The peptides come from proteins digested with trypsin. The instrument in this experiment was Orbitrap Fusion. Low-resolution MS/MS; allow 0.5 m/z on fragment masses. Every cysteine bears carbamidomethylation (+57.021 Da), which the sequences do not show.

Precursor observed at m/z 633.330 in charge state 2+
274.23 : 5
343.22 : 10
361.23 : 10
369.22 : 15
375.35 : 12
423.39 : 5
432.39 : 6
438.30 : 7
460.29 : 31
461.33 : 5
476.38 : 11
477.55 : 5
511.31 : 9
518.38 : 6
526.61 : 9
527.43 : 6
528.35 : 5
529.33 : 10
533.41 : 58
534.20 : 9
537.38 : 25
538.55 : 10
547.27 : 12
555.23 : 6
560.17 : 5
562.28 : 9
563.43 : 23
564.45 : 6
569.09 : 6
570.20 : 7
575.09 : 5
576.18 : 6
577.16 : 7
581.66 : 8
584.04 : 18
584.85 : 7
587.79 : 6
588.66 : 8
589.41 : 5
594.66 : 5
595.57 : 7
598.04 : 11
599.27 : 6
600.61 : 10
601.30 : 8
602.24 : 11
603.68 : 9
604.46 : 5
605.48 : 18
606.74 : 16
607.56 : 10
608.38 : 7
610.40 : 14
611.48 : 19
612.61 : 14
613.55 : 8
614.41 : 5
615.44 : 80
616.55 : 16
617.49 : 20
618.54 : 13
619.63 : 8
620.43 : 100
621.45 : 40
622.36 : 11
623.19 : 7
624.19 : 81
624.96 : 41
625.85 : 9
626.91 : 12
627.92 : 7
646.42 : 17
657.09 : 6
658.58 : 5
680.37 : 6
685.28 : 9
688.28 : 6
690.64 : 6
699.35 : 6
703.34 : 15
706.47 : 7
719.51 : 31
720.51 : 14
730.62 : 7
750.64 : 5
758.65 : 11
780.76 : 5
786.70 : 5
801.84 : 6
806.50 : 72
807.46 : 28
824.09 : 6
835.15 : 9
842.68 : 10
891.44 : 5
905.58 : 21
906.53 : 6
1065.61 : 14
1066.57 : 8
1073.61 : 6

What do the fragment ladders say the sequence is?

A neutral mass of 1264.645 Da follows from the precursor at m/z 633.330 with charge 2+.

Reading from the C-terminal end, the y series starts at water plus a proton (19.018):
y2 274.23: +255.21 = a gap that could be R + V
y3 375.35: +101.12 = T
y4 476.38: +101.03 = T
y5 563.43: +87.05 = S
y6 620.43: +57.00 = G
y7 719.51: +99.08 = V
y8 806.50: +86.99 = S
y9 905.58: +99.08 = V
y10 1065.61: +160.03 = C(+57.02)
From the final y ion to the full peptide (MH+): 200.04 = a gap that could be A + E, or L/I + S, or T + V

b series, read from the N-terminus, starting from a proton (1.007):
b(n) 361.23: +360.22 = a gap (residues unknown)
b(n) 460.29: +99.06 = V
b(n) 547.27: +86.98 = S
b(n) 646.42: +99.15 = V
b(n) 703.34: +56.92 = G
b(n) 891.44: +188.10 = a gap that could be G + M, or S + T
From: last b ion; to: whole peptide (MH+ - H2O); difference: 356.20 = a gap (residues unknown)

Reading, N- to C-terminus: (200.04 Da)CVSVGSTT(255.21 Da) (unresolved stretches are given as masses).

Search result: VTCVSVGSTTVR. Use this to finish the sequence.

200.04 Da is VT, whose residues add up to 200.116.
255.21 Da is VR, whose residues add up to 255.170.
Whole peptide: calculated 1264.645 Da, measured 1264.645.

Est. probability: 0.99
Assigned peaks:
- 274.23: y2
- 375.35: y3
- 476.38: y4
- 563.43: y5
- 620.43: y6
- 719.51: y7
- 806.50: y8
- 905.58: y9
- 1065.61: y10
- 533.41: y10++
- 584.04: y11++
- 361.23: b3
- 460.29: b4
- 547.27: b5
- 646.42: b6
- 703.34: b7
- 891.44: b9
- 343.22: b3-H2O
- 529.33: b5-H2O
- 1073.61: b11-H2O
- 432.39: a4
- 624.19: prec-H2O++
- 461.33: b4 iso1
- 477.55: y4 iso1
- 564.45: y5 iso1
- 621.45: y6 iso1
- 720.51: y7 iso1
- 807.46: y8 iso1
- 906.53: y9 iso1
- 1066.57: y10 iso1